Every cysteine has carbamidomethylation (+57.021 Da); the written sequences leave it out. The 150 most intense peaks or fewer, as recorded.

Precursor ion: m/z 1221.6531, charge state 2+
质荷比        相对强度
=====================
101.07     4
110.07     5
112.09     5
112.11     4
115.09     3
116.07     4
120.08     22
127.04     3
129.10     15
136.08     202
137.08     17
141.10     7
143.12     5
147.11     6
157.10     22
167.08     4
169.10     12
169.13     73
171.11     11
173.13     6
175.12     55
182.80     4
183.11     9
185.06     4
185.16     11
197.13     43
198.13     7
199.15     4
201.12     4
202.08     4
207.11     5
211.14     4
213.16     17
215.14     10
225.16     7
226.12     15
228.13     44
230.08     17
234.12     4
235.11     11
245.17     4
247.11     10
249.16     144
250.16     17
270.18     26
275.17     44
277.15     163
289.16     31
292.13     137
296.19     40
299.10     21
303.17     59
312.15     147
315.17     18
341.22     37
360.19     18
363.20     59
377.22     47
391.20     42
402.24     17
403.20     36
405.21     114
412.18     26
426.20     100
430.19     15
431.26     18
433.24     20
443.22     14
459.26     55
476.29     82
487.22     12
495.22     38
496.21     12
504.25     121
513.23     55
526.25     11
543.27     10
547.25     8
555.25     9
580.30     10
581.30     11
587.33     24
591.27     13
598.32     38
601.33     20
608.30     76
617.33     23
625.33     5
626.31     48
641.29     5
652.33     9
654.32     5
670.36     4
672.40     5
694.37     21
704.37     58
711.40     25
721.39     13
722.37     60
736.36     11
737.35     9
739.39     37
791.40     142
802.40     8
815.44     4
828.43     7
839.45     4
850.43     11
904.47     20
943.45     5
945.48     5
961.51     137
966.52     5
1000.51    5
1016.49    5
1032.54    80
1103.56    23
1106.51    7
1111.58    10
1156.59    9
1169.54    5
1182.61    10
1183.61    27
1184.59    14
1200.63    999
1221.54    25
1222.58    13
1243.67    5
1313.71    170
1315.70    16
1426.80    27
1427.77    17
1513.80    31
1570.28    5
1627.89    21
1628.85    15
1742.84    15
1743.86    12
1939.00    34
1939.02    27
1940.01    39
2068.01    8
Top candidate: YLVGAPVDNSLLPAAGISSITNNR (very high, 99%)
Cleavages seen: 18 of 23
Observed mass: 2441.292 Da
Order not fixed by the main ion series: Y1-L2, V3-G4, A5-P6, V7-D8, N9-S10
Identified fragments: 112.09 imm. R-NH3, 129.10 int VG-CO, 136.08 imm. Y, 137.08 imm. Y iso1, 141.10 int AP-CO, 143.12 int GI-CO, 157.10 int VG, 169.10 int AP, 169.13 int PV-CO, 171.11 int GI, 173.13 int SL-CO, 175.12 y1, 183.11 int SL-H2O, 185.16 int LV-CO, 197.13 int PV, 198.13 int PV iso1, 201.12 int SL, 202.08 int NS, 211.14 int LP, 213.16 int LV, 215.14 int IT, 226.12 int GAP, 228.13 int VGA, 230.08 int DN, 249.16 a2, 250.16 a2 iso1, 270.18 int LVG, 277.15 b2, 289.16 y2, 312.15 int PVD, 315.17 int NSL, 341.22 int LVGA, 403.20 y3, 426.20 int PVDN, 430.19 int DNSL, 433.24 b4, 443.22 int ITNN, 487.22 y4-NH3, 504.25 y4, 513.23 int PVDNS, 601.33 b6, 617.33 y5, 626.31 int PVDNSL, 704.37 y6, 791.40 y7, 815.44 b8, 904.47 y8, 961.51 y9, 1016.49 b10, 1032.54 y10, 1103.56 y11, 1111.58 b11-H2O, 1182.61 y12-H2O, 1183.61 y12-NH3, 1200.63 y12, 1313.71 y13, 1426.80 y14, 1627.89 y16, 1939.02 b20

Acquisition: Proteins were proteolysed with trypsin. The spectra were recorded on Q Exactive. Fragment peaks have been charge-reduced to 1+ wherever their charge could be determined.